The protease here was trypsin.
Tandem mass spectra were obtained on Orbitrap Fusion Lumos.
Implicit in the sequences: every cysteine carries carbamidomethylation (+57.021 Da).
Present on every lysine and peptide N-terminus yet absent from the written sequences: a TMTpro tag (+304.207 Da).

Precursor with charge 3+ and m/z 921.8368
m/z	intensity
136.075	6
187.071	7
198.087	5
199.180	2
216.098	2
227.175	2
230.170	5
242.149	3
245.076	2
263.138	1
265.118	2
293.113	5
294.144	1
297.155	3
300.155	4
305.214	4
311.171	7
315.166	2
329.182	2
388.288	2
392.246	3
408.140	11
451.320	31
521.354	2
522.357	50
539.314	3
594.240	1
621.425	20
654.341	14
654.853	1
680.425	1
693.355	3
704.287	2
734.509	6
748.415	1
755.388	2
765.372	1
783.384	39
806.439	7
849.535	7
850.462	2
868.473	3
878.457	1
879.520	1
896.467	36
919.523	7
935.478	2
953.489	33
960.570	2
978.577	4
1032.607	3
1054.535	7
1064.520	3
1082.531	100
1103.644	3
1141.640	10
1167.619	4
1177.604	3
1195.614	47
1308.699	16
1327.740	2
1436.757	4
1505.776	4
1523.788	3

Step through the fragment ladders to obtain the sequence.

Charge 3+ and m/z 921.8368 put the neutral mass of the precursor at 2762.489 Da.

The y ions, taken from the C-terminus, build up from water plus a proton (19.018):
y1 451.320: +432.302 = K(+304.21)
y2 522.357: +71.037 = A
y3 621.425: +99.068 = V
y4 734.509: +113.084 = L/I
y5 849.535: +115.026 = D
y6 978.577: +129.042 = E
y7 1141.640: +163.063 = Y
y9 1327.740: +186.100 = possibly S + V
From the last y ion to the intact peptide (MH+): 1435.76 = an open gap

From a start of one proton (1.007), the b ions read from the N-terminal end:
b1 392.246: +391.239 = S with the terminal +304.21
b2 539.314: +147.068 = F
b3 654.341: +115.027 = D
b4 783.384: +129.043 = E
b5 896.467: +113.083 = L/I
b6 953.489: +57.022 = G
b7 1082.531: +129.042 = E
b8 1195.614: +113.083 = L/I
b9 1308.699: +113.085 = L/I
b10 1436.757: +128.058 = Q
b11 1523.788: +87.031 = S

The complement of y 1141.640 lies 99.08 from b 1523.788: V

So the match is SFDELGEIIQSVYEDLVAK, and its mass works out to 2762.488 Da. The steps do not tell L from I, so the letters chosen there are not shown by the ladders.

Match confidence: 0.99
Explained peaks: 136.075 imm. Y, 187.071 int. GE, 198.087 int. QS-H2O, 199.180 int. II-CO, 216.098 int. QS, 227.175 int. II, 242.149 int. IQ, 245.076 int. DE, 263.138 int. VY, 265.118 int. YE-CO, 293.113 int. YE, 297.155 int. QSV-H2O, 300.155 int. ELG, 305.214 cleaved tag, 311.171 int. IQS-H2O, 315.166 int. QSV, 329.182 int. IQS, 392.246 b1+, 408.140 int. YED, 451.320 y1+, 522.357 y2+, 539.314 b2+, 621.425 y3+, 654.341 b3+, 734.509 y4+, 755.388 a4+, 765.372 b4-H2O+, 783.384 b4+, 849.535 y5+, 868.473 a5+, 878.457 b5-H2O+, 896.467 b5+, 935.478 b6-H2O+, 953.489 b6+, 960.570 y6-H2O+, 978.577 y6+, 1054.535 a7+, 1064.520 b7-H2O+, 1082.531 b7+, 1141.640 y7+, 1167.619 a8+, 1177.604 b8-H2O+, 1195.614 b8+, 1308.699 b9+, 1327.740 y9+, 1436.757 b10+, 1505.776 b11-H2O+, 1523.788 b11+
Probably mixed in: MADAIILAIAGGQELLAQTQK, 3+, precursor 921.87. Ions: 680.425 y3+, 693.355 b4+, 806.439 b5+, 879.520 y5+, 919.523 b6+, 1032.607 b7+, 1103.644 b8+